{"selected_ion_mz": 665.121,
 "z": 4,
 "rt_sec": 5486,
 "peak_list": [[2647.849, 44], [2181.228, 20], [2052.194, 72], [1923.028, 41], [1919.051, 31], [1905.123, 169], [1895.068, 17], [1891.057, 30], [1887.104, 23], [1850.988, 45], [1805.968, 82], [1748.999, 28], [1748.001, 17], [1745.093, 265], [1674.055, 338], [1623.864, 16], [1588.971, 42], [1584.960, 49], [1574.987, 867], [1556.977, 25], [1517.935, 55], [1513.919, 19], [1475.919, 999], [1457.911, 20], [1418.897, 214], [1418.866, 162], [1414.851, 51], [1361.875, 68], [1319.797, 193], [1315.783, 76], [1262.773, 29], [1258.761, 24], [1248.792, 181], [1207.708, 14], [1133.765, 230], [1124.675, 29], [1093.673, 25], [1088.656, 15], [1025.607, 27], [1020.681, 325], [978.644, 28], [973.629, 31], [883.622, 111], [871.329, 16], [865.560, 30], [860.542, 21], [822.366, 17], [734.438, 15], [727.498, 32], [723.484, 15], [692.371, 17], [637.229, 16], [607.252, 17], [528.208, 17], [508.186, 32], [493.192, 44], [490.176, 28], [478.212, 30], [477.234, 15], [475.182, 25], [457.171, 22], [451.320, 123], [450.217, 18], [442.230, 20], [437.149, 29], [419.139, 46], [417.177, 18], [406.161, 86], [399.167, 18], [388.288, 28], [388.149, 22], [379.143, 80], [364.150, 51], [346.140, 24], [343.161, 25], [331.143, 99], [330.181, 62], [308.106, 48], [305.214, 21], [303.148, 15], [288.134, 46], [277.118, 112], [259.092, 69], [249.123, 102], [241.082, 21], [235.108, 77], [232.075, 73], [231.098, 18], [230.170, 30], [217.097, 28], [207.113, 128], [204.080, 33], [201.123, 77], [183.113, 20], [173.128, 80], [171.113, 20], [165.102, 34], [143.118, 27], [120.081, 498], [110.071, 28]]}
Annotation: 451.320 = y1 +K(+304.21); 883.622 = y2 +K(+304.21); 1020.681 = y3 +H; 1133.765 = y4 +I; 1248.792 = y5 +D; 1361.875 = y6 +L; 1418.897 = y7 +G; 1475.919 = y8 +G; 1574.987 = y9 +V; 1674.055 = y10 +V; 1745.093 = y11 +A; 1905.123 = y12 +C(+57.02); 2052.194 = y13 +F; 2181.228 = y14 +E; 201.123 = b2 +IS; 477.234 = b4 +FE; 1457.911 = y8-H2O; 1556.977 = y9-H2O; 1887.104 = y12-H2O; 183.113 = b2-H2O; 330.181 = b3-H2O; 173.128 = a2; 143.118 = int(AV-CO); 171.113 = int(AV); 204.080 = int(C(+57.02)A-CO); 207.113 = int(SF-CO); 217.097 = int(SF-H2O); 231.098 = int(EE-CO); 232.075 = int(C(+57.02)A); 235.108 = int(SF); 241.082 = int(EE-H2O); 249.123 = int(FE-CO); 259.092 = int(EE); 277.118 = int(FE); 308.106 = int(FC(+57.02)); 331.143 = int(C(+57.02)AV); 343.161 = int(GGLD); 346.140 = int(SFE-H2O); 364.150 = int(SFE); 379.143 = int(FC(+57.02)A); 388.149 = int(FEE-H2O); 406.161 = int(FEE); 419.139 = int(EFC(+57.02)-H2O); 437.149 = int(EFC(+57.02)); 478.212 = int(FC(+57.02)AV); 493.192 = int(SFEE); 508.186 = int(EFC(+57.02)A); 110.071 = H immonium; 120.081 = F immonium; 305.214 = tag ion
Top hit: ISFEEFC(+57.02)AVVGGLDIHK(+304.21)K(+304.21), probability 0.99
Chemical formula: C109[13C]14H195N25[15N]4O33S
Share of listed intensity explained: 78%
Source protein: Calcineurin subunit B type 1 (Ppp3r1, P63100)
Species: Rattus norvegicus
Precursor neutral mass: 2656.455 Da
Stretches of unproven order: I1-S2, F3-E4

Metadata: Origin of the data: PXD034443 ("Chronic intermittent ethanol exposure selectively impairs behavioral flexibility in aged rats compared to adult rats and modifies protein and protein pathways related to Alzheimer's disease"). Species sampled: Rattus norvegicus. Recorded for this sample: material: hippocampus; time: young adult (8 weeks old at start); tmt mix: ethanol gavage and water gavage rats; fraction: 9. The protease used was trypsin. Which instrument? Q Exactive HF.